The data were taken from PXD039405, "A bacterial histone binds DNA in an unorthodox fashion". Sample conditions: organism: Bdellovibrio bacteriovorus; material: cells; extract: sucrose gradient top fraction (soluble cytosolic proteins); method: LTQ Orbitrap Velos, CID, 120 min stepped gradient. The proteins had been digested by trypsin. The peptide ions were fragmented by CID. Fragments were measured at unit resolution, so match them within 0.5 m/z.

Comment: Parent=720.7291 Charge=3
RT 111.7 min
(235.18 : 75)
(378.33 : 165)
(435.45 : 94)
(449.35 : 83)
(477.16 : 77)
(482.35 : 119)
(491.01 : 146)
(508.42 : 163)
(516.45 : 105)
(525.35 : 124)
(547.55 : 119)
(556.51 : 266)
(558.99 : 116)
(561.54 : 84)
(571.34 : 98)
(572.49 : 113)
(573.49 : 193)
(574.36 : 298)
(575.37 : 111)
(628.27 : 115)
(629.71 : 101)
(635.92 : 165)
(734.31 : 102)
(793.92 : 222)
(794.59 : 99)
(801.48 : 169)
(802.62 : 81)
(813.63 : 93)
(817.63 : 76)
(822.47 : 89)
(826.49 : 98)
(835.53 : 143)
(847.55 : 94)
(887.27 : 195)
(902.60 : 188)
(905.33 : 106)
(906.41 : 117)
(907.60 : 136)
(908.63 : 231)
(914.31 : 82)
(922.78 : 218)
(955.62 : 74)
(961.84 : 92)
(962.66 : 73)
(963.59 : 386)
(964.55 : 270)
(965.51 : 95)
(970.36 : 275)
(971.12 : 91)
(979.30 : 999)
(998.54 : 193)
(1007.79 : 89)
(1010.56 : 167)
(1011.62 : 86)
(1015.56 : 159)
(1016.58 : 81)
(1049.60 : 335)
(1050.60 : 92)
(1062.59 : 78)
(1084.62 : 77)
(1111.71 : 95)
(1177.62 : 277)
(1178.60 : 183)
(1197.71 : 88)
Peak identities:
mz,ion
574.36,y6
801.48,y8 +VQ
902.60,y9 +T
1049.60,y10 +F
525.35,y10^2
817.63,y16^2
998.54,b9
1111.71,b10 +I
556.51,b10^2
793.92,b14^2
822.47,b15^2 +G
887.27,b16^2 +E
922.78,b17^2 +A
979.30,b18^2 +I
1007.79,b19^2 +G
813.63,b15-H2O^2 or b7
575.37,y6 iso1
802.62,y8 iso1
1050.60,y10 iso1
Potential peptides:
#1 K(cam)DLLTANGQIFTVQGEAIGK (60%)
#2 KD(cam)LLTANGQIFTVQGEAIGK (15%)
Localization is not certain.
Measured neutral mass: 2159.165 Da